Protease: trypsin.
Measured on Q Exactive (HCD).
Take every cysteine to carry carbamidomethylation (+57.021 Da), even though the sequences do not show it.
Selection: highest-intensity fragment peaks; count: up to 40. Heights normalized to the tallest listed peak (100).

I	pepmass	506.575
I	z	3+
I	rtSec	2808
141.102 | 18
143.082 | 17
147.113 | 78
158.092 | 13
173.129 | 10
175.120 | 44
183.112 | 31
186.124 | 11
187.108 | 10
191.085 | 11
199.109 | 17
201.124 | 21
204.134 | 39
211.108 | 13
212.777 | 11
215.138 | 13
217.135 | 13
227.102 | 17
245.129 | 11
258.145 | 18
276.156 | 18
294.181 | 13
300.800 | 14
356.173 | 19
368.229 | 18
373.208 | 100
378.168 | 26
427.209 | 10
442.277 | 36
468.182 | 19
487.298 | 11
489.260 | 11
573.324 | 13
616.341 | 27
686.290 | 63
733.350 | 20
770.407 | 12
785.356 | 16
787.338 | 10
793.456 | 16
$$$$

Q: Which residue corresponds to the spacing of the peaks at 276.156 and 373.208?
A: The two peaks differ by 97.052; this matches proline (P), residue mass 97.053.

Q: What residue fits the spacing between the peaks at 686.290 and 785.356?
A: That is a gap of 99.066, so it matches valine (V) (residue mass 99.068).

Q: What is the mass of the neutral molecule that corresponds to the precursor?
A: Evaluating 3 × (m/z − 1.00728) gives 1516.703 Da.

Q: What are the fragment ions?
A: 147.113 y1 +K; 276.156 y2 +E; 373.208 y3 +P; 187.108 y3++; 573.324 y5 +TV; 733.350 y6 +C; 356.173 b3 +FAH; 427.209 b4 +A; 686.290 b7 +GSD; 785.356 b8 +V; 258.145 y2-H2O; 173.129 internal TV-CO; 183.112 internal TV-H2O; 199.109 internal PE-CO; 201.124 internal TV; 227.102 internal PE

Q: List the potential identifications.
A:
- FAHAGSDVCTVPEK: very strong

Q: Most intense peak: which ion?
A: The m/z 373.208 peak is y3, meaning the last 3 residues (PEK), charge 1+.

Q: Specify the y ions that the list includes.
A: y1, y2, y3, y5 and y6.

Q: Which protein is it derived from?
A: Lys-63-specific deubiquitinase BRCC36 (Brcc3, B2RYM5), residues 52 to 65.

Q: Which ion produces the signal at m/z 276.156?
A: The ion y2 accounts for m/z 276.156: the last 2 residues (EK), charge 1+.